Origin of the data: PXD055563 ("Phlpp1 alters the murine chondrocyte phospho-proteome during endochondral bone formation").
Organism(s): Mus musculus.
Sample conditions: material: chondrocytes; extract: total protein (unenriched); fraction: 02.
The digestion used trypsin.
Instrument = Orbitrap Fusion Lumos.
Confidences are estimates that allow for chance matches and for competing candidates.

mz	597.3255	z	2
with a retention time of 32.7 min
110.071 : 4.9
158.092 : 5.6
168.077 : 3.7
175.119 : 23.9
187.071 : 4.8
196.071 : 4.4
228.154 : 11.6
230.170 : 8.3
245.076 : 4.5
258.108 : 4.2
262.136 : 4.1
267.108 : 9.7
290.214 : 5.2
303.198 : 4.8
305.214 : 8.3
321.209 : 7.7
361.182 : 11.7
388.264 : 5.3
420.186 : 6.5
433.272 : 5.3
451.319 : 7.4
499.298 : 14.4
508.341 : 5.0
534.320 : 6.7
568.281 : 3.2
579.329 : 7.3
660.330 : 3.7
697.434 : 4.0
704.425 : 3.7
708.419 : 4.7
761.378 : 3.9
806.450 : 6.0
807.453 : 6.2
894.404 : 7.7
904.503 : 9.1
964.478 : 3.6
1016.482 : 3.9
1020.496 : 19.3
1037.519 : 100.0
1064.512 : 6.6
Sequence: (+304.21)-QTLGEGER
Reliability: firm, 98%
Elemental formula: C43[13C]7H85N13[15N]2O18; Monoisotopic mass: 1192.6373 Da; Mass error: -0.7 ppm; Share of listed intensity explained: 20%; Source protein: SLIT-ROBO Rho GTPase-activating protein 3 (Srgap3, Q812A2); Taxon: Mus musculus; Precursor neutral mass: 1192.636 Da; Residues whose order the peaks leave open: L3-G4, G6-E7
Identified fragments:
ion	m/z
y1	175.119
y3	361.182
y6	660.330
y7	761.378
b1	433.272
b2	534.320
b4	704.425
y1-NH3	158.092
intact tag	305.214